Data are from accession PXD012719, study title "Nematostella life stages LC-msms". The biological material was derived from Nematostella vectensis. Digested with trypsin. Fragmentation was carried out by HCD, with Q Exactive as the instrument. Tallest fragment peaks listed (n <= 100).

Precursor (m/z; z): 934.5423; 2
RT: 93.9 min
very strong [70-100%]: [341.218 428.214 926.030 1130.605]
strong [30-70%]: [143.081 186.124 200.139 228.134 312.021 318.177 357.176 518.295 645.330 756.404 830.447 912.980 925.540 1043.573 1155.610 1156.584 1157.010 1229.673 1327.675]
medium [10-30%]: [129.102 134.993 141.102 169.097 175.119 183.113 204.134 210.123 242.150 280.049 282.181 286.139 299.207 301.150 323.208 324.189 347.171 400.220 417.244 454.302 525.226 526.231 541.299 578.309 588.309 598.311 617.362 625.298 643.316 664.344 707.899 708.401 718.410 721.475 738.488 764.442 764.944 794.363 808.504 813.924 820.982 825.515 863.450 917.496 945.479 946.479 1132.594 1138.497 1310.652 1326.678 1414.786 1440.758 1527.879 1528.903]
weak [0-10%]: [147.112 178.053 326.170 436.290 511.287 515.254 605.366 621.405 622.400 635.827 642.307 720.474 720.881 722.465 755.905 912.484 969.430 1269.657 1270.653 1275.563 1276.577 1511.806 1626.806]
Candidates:
  QVIIK[+57.0215]VSPDLTVTVNGK | fairly confident
Modified residues: carbamidomethylation on K5
Monoisotopic mass: 1867.0779 Da
Mass error: -4.2 ppm
Intensity explained: 43%
Backbone bonds with an ion: 13 of 16
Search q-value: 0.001
Protein's organism: Nematostella vectensis
Precursor neutral mass: 1867.070 Da
Residues the ladder does not order: Q1-V2, P8-L10
Matched peaks: y1 (147.112) | y2 (204.134) | y3 (318.177) | y4 (417.244) | y5 (518.295) | y6 (617.362) | y7 (718.410) | y10 (1043.573) | y11 (1130.605) | y12 (1229.673) | y13 (1414.786) | y13++ (707.899) | y14 (1527.879) | y14++ (764.442) | y15++ (820.982) | b2 (228.134) | b3 (341.218) | b4 (454.302) | b6 (738.488) | b7 (825.515) | y1-H2O (129.102) | y2-H2O (186.124) | y3-NH3 (301.150) | y4-NH3 (400.220) | b2-H2O (210.123) | b3-H2O (323.208) | b3-NH3 (324.189) | b4-H2O (436.290) | b5-H2O (621.405) | b6-H2O (720.474) | a2 (200.139) | prec-H2O++ (925.540) | prec-NH3++ (926.030) | PDL internal (326.170) | y13++ M+1 (708.401) | y14++ M+1 (764.944)